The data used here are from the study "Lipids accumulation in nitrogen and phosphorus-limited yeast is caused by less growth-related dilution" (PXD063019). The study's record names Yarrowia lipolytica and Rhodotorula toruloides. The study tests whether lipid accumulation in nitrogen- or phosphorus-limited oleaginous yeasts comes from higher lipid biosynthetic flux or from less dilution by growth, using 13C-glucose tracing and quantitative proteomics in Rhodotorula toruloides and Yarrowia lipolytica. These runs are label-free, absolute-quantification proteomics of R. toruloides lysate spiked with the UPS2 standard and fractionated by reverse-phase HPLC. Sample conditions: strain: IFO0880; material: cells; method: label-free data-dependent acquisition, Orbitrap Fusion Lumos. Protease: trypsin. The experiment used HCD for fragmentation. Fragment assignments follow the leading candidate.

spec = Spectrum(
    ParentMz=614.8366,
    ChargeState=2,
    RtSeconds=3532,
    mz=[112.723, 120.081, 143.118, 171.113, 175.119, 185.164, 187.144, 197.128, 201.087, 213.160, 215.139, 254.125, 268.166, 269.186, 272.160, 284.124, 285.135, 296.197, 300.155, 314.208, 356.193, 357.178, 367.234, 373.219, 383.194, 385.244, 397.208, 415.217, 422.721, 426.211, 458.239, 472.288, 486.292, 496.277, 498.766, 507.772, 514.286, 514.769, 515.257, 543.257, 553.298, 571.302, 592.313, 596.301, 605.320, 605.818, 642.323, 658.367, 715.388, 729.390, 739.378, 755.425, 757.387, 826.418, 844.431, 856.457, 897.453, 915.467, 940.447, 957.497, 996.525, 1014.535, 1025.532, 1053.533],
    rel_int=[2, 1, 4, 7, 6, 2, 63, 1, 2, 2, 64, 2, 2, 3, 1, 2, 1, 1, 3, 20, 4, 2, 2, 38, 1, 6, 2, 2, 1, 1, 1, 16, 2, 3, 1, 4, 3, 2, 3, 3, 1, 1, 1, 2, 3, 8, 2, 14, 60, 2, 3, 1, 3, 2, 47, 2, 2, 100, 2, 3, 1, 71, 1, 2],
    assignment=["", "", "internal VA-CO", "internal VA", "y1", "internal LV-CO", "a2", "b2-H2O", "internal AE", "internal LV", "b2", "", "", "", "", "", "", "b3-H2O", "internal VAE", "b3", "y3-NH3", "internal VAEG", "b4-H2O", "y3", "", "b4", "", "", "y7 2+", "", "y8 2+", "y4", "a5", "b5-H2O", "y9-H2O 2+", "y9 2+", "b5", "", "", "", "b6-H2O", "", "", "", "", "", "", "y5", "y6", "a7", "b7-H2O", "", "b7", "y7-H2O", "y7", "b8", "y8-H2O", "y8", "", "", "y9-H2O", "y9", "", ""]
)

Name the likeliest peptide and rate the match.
{"TLVAEGWVPTR": "high, 99%"}

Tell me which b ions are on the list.
b2, b3, b4, b5, b7 and b8.

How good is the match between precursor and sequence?
The calculated m/z equals 614.8379; accordingly, the error equals -2.1 ppm.

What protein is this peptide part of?
V-type proton ATPase subunit a (AAT19DRAFT_15309, A0A2T0A6V0, Rhodotorula toruloides), residues 362 to 372 (other genes whose proteins hold it: 3).